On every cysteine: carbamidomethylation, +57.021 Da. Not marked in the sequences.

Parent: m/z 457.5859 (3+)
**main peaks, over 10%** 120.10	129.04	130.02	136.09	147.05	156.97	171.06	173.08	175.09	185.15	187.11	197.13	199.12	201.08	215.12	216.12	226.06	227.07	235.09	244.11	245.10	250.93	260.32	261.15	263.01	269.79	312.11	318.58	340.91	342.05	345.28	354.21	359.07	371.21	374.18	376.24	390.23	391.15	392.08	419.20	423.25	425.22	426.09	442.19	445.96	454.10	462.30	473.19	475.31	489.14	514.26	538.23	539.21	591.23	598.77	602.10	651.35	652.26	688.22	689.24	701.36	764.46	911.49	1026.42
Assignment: TNEDFLLLLHR
ID confidence: 99%
Modifications: none
Molecular formula: C62H99N17O18
Precursor error: +0.3 ppm
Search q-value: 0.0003
Order not shown by the fragments: T1-N2
Identified fragments:
120.10  F immonium
175.09  y1
216.12  b2
269.79  y4(2+)
312.11  y2
425.22  y3
426.09  y3 isotope
514.26  y8(2+)
538.23  y4
539.21  y4 isotope
598.77  b10(2+)
651.35  y5
652.26  y5 isotope
764.46  y6
911.49  y7

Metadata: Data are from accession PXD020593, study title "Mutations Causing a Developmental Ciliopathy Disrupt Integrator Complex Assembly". Organisms in this study: Drosophila melanogaster and Homo sapiens. The digest was prepared with trypsin. The spectra were recorded on Orbitrap Fusion. Expect fragment mass errors of up to 0.5 m/z.